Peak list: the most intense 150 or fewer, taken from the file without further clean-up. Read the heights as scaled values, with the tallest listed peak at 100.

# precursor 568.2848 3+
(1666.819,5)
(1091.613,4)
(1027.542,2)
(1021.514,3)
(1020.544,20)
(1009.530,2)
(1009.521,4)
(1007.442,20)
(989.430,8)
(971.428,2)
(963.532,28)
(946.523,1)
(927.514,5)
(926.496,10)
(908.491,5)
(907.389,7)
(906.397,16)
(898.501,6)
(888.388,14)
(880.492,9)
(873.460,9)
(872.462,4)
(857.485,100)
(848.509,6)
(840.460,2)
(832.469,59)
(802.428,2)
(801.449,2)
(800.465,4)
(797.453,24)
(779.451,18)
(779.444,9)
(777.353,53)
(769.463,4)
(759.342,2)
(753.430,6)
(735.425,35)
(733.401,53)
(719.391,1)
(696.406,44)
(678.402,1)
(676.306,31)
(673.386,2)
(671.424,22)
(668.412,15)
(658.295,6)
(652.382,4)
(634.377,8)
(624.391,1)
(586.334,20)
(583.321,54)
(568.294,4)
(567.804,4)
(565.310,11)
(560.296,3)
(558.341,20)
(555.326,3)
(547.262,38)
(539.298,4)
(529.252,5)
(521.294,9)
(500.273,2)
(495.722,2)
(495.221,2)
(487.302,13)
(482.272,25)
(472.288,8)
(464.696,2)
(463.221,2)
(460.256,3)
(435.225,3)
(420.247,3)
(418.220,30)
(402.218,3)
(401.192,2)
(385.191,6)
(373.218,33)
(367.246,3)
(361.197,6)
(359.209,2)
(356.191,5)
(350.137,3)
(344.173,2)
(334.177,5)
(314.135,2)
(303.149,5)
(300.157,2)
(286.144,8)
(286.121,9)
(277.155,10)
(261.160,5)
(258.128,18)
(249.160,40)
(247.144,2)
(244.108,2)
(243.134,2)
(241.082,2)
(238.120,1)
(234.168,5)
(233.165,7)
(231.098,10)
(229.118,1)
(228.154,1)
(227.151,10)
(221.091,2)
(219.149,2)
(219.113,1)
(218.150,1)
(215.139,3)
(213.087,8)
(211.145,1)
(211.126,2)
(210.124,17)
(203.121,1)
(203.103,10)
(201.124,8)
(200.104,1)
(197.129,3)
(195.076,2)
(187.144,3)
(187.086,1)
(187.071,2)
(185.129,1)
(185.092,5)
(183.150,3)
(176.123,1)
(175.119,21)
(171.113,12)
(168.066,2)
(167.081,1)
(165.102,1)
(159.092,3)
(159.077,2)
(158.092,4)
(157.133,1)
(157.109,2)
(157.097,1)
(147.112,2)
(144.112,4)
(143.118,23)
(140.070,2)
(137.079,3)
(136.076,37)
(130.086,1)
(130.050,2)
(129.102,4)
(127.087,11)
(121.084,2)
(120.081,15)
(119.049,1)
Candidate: RPIDTLTETEEGWR
Conf.: very high
Runners-up: nothing close
Modifications: none
Elemental formula: C73H115N21O26
Calculated monoisotopic mass: 1701.8322 Da
Precursor error: +0.2 ppm
Intensity explained: 34%
Backbone bonds with an ion: 11 of 13
Taxon: Enterobacter cloacae
Observed mass: 1701.833 Da
Residues whose order the peaks leave open: R1-I3
Matched peaks: 583.321 = b5, 777.353 = y6, 696.406 = b6, 547.262 = y4, 676.306 = y5, 418.220 = y3, 482.272 = b4, 797.453 = b7, 175.119 = y1, 1007.442 = y8, 906.397 = y7, 668.412 = a6, 888.388 = y7-H2O, 565.310 = b5-H2O, 926.496 = b8, 779.444 = b7-H2O, 989.430 = y8-H2O, 658.295 = y5-H2O, 361.197 = y2, 898.501 = a8, 908.491 = b8-H2O, 529.252 = y4-H2O, 158.092 = y1-NH3, 769.463 = a7, 159.092 = imm(W), 367.246 = b3, 555.326 = a5, 1009.530 = b9-H2O, 401.192 = y3-NH3, 344.173 = y2-NH3, 495.722 = y8-H2O^2+ iso1, 759.342 = y6-H2O, 495.221 = y8-H2O^2+, 1027.542 = b9, 157.109 = y1-H2O, 176.123 = y1 iso1

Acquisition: The sample material stems from Enterobacter cloacae. The sample: strain: ATCC 23355; material: cell lysate; extract: streptavidin enrichment of click-labelled proteins. Enzymatic digestion was performed using trypsin. Instrument for these spectra: Q Exactive Plus. Charge deconvolution was applied to those fragments whose charge was readable.